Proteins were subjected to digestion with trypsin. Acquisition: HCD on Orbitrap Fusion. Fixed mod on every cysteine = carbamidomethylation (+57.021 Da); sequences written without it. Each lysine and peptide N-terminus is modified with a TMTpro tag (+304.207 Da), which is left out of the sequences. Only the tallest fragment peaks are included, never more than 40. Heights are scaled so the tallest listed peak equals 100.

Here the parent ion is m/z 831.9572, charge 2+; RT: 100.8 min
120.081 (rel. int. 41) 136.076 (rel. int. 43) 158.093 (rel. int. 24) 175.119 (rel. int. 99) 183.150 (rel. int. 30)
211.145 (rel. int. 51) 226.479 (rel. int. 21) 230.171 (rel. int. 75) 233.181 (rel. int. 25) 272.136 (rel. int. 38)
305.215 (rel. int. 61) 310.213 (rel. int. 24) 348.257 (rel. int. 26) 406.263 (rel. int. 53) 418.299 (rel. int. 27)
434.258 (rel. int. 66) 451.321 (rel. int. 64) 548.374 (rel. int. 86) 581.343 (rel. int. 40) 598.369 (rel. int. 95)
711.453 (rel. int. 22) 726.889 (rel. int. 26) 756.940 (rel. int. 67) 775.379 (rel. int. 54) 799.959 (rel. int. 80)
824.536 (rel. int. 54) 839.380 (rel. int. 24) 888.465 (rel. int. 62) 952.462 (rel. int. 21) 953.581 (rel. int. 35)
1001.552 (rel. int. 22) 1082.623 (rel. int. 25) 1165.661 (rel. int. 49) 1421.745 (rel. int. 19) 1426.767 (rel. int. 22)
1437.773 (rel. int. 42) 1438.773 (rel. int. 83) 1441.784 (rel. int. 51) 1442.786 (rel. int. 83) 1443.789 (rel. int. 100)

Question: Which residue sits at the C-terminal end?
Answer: Arginine, symbol R.

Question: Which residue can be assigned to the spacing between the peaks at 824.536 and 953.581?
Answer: The gap is 129.045, which matches glutamate (E), residue mass 129.043.

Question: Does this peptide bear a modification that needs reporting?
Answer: Yes, report oxidation on M2.

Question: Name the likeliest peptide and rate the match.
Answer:
- EM[+15.9949]EELIPLVNR [99%]

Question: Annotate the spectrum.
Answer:
158.093 → y1-NH3
175.119 → y1
272.136 → y2-NH3
305.215 → intact tag
310.213 → int PLV
406.263 → a1
434.258 → b1
581.343 → y5-NH3
598.369 → y5
711.453 → y6
775.379 → b4-CH4SO
799.959 → parent-CH4SO^2
824.536 → y7
839.380 → b4
888.465 → b5-CH4SO
952.462 → b5
953.581 → y8
1001.552 → b6-CH4SO
1082.623 → y9
1165.661 → y10-CH4SO

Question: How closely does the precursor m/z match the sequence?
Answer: Taking 831.9564 as the calculated m/z, the error equals +0.9 ppm.

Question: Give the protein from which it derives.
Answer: Dynamin-3 (Dnm3, Q08877), residues 5 to 15.